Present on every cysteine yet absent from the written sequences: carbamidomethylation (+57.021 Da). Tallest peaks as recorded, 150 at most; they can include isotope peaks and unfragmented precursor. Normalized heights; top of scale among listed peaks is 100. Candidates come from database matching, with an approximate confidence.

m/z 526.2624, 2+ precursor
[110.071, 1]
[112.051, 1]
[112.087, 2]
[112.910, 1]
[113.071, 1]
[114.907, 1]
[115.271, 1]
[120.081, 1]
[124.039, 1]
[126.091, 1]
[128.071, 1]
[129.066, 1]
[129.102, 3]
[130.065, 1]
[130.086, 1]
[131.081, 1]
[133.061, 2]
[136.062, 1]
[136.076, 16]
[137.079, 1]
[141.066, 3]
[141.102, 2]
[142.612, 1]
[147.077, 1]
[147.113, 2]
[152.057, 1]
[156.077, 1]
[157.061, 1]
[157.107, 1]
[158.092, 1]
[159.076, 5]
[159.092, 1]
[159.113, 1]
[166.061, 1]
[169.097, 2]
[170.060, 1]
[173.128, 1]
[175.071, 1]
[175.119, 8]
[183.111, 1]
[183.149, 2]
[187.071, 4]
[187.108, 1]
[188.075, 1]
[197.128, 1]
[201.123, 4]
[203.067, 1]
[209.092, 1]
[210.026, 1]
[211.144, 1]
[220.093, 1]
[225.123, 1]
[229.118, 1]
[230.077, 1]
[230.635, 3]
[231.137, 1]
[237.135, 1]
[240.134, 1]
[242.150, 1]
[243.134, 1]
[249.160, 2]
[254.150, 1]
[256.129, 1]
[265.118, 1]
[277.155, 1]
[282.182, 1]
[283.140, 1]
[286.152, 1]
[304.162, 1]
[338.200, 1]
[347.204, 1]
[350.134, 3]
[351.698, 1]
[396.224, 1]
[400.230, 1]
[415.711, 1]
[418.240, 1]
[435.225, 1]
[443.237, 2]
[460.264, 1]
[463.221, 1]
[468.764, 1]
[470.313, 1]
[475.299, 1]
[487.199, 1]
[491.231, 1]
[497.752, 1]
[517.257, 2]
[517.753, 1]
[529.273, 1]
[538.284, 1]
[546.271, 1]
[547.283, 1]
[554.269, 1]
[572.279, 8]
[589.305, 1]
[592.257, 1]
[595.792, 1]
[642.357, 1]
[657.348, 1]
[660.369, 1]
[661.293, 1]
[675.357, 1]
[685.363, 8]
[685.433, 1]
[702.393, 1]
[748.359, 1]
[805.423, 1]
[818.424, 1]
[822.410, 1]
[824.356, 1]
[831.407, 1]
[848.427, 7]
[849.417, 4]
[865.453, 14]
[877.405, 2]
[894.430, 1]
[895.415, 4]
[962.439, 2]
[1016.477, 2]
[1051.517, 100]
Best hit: GEYLERER
Estimated probability: 0.99
Elemental formula: C44H70N14O16 | Precursor mass error: +0.8 ppm | Share of listed intensity explained: 70% | Backbone bonds with an ion: 7 of 7 | Peptide ends: one end was not made by the enzyme | Stretches of unproven order: none
Peak labels:
112.087 → imm R-NH3
136.076 → imm Y
137.079 → imm Y iso1
157.107 → y(1)-H2O
158.092 → y(1)-NH3
159.076 → a(2)
175.119 → y(1)
187.071 → b(2)
188.075 → b(2) iso1
286.152 → y(2)-H2O
304.162 → y(2)
350.134 → b(3)
351.698 → y(5)^2+
435.225 → a(4)
443.237 → y(3)-NH3
460.264 → y(3)
463.221 → b(4)
497.752 → y(7)^2+
517.257 → p-H2O^2+
572.279 → y(4)-NH3
589.305 → y(4)
592.257 → b(5)
685.363 → y(5)-NH3
702.393 → y(5)
748.359 → b(6)
848.427 → y(6)-NH3
865.453 → y(6)
877.405 → b(7)
1051.517 → p

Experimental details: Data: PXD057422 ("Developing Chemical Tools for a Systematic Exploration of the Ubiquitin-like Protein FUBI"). This one is from Homo sapiens. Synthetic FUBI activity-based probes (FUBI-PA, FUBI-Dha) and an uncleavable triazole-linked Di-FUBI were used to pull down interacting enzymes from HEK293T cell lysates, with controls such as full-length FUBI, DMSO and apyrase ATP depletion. Recorded for this sample: strain: HEK293T; material: cell lysate pulldown; extract: neutravidin affinity pulldown. Digestion enzyme: trypsin. Acquired on Orbitrap Exploris 480. Processing: isotope clusters collapsed and converted to charge 1; other peaks left as measured.